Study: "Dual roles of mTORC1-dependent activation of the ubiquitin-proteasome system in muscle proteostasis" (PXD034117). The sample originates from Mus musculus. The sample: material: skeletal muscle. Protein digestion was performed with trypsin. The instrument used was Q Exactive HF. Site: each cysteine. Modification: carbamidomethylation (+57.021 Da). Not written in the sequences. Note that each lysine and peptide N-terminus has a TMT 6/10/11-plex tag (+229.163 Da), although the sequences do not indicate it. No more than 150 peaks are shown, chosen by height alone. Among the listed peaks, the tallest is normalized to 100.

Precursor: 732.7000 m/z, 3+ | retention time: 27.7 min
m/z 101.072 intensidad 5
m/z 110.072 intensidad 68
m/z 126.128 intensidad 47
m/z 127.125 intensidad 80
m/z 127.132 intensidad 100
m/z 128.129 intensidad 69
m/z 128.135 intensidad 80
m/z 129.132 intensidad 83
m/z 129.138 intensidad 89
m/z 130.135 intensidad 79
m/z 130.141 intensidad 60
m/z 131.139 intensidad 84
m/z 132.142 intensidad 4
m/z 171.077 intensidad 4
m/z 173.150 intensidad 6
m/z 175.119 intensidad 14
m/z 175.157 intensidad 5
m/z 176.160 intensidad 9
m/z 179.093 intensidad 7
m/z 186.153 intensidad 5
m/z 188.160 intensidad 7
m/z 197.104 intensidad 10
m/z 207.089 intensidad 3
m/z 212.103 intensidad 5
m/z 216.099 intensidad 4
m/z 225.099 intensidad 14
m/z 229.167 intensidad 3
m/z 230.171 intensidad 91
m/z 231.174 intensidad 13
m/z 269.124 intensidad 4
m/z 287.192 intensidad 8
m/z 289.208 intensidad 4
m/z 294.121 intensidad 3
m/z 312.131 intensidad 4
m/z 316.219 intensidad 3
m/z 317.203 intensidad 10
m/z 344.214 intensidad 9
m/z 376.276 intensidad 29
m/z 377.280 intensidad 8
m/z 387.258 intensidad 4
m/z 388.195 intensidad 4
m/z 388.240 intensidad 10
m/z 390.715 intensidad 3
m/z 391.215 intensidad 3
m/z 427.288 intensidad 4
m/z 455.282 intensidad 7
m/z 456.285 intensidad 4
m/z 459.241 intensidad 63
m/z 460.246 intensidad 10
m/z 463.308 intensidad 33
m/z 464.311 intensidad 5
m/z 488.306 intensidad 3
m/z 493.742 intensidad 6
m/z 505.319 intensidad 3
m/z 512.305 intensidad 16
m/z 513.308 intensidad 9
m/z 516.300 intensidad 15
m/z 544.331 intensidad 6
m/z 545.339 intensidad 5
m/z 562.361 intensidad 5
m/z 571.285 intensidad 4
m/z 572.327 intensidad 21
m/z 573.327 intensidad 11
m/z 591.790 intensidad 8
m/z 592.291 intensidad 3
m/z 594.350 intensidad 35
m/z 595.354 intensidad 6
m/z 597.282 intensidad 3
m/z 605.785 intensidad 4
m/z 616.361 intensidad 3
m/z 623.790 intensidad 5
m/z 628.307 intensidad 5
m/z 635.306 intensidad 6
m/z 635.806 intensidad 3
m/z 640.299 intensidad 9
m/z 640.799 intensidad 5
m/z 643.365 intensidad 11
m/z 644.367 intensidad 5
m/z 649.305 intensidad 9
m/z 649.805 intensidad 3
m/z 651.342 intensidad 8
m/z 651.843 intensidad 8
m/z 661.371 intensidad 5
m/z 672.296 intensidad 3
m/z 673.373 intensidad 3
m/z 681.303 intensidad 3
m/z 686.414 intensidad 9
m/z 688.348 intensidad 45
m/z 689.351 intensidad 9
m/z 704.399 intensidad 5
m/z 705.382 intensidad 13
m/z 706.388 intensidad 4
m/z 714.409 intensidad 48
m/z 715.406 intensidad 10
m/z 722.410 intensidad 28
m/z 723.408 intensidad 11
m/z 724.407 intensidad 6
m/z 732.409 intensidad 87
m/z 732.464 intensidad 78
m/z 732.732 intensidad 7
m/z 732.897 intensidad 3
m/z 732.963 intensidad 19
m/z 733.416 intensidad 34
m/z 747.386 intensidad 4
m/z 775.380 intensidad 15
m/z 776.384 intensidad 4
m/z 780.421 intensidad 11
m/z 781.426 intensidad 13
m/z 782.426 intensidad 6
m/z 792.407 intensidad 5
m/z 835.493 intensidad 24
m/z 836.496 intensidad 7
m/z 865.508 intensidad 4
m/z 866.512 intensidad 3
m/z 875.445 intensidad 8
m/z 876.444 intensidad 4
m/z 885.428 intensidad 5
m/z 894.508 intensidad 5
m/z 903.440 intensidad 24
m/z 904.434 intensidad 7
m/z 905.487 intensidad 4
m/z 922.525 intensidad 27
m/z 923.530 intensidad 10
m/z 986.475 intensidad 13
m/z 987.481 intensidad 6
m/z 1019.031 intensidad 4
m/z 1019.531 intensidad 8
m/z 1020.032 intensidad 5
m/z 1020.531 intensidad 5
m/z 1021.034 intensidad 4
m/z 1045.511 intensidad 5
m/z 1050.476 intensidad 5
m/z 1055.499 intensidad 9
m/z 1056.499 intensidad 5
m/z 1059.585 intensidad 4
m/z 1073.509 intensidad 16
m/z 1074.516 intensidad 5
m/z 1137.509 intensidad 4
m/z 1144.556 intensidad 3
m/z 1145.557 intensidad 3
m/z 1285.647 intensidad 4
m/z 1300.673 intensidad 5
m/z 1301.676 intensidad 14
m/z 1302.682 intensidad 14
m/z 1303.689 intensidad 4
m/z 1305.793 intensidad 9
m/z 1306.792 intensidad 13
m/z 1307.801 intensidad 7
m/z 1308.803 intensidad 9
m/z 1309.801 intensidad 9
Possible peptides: {"SAQGDSQM(ox)SHSLQMSK": 0.99}
PTMs: oxidation on M8 | Formula: C83[13C]8H152N24[15N]2O32S2 | Monoisotopic mass: 2195.0716 Da | Precursor mass error: +3.0 ppm | Explained intensity: 61% | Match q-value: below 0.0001 | Protein match: Nebulin-related-anchoring protein (Nrap, Q80XB4) | Taxon: Mus musculus | Residues the ladder does not order: G4-D5
Explained peaks: 101.072: immonium Q; 110.072: immonium H; 126.128: reporter ion; 127.125: reporter ion; 127.132: reporter ion; 128.129: reporter ion; 128.135: reporter ion; 129.132: reporter ion; 129.138: reporter ion; 130.135: reporter ion; 130.141: reporter ion; 131.139: reporter ion; 132.142: reporter ion 13C; 230.171: whole tag; 231.174: whole tag 13C; 289.208: a1; 294.121: int(SHS-H2O); 312.131: int(SHS); 317.203: b1; 376.276: y1; 377.280: y1 13C; 388.240: b2; 463.308: y2; 464.311: y2 13C; 488.306: a3; 516.300: b3; 594.350: y3; 595.354: y3 13C; 672.296: b11-H2O^2; 681.303: b11^2; 688.348: b5; 689.351: b5 13C; 704.399: y4-H2O; 705.382: y4-NH3; 706.388: y4-NH3 13C; 722.410: y4; 723.408: y4 13C; 724.407: y4 13C2; 747.386: a6; 775.380: b6; 776.384: b6 13C; 835.493: y5; 836.496: y5 13C; 875.445: a7; 876.444: a7 13C; 885.428: b7-H2O; 903.440: b7; 922.525: y6; 923.530: y6 13C; 986.475: b8-CH4SO; 987.481: b8-CH4SO 13C; 1050.476: b8; 1059.585: y7; 1073.509: b9-CH4SO; 1074.516: b9-CH4SO 13C; 1137.509: b9